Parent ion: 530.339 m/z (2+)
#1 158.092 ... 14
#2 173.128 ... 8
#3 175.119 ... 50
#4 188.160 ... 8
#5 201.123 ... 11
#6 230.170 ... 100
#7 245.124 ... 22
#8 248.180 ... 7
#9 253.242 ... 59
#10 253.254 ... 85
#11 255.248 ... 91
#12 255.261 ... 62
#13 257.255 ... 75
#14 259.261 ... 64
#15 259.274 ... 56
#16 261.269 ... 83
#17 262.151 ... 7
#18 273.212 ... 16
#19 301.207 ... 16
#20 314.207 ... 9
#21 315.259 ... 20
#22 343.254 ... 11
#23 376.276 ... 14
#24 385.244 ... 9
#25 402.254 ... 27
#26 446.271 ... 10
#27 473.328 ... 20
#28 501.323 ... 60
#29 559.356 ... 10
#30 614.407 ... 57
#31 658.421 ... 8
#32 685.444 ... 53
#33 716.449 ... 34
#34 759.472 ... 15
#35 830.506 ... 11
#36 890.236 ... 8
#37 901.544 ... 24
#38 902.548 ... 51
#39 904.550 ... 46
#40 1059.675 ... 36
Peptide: (tmt)-ATVLALSR
Certainty: very strong
Elemental formula: C44[13C]4H87N12[15N]O13
Calculated monoisotopic mass: 1058.6651 Da
Matched intensity: 39%
Bonds covered: 7 of 7
Neutral mass: 1058.663 Da
Order taken from the database: none
Identified fragments: {"y(1)": 175.119, "y(2)": 262.151, "y(4)": 446.271, "y(5)": 559.356, "y(6)": 658.421, "y(7)": 759.472, "b(1)": 301.207, "b(2)": 402.254, "b(3)": 501.323, "b(4)": 614.407, "b(5)": 685.444, "y(1)-NH3": 158.092, "y(2)-NH3": 245.124, "a(1)": 273.212, "a(3)": 473.328, "precursor": 1059.675, "internal TVL": 314.207, "internal TVLA": 385.244, "cleaved tag": 230.170}

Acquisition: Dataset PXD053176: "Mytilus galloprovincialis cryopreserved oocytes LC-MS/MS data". The origin of the sample is Mytilus galloprovincialis. Conditions of this sample: material: oocytes; multiplexed conditions: seawater control, DMSO 1.5 M, ethylene glycol 1.5 M, each cryoprotectant with flash freezing or monitored slow freezing; fraction: 7. Proteins were digested with trypsin. Spectrometer: LTQ Orbitrap Elite.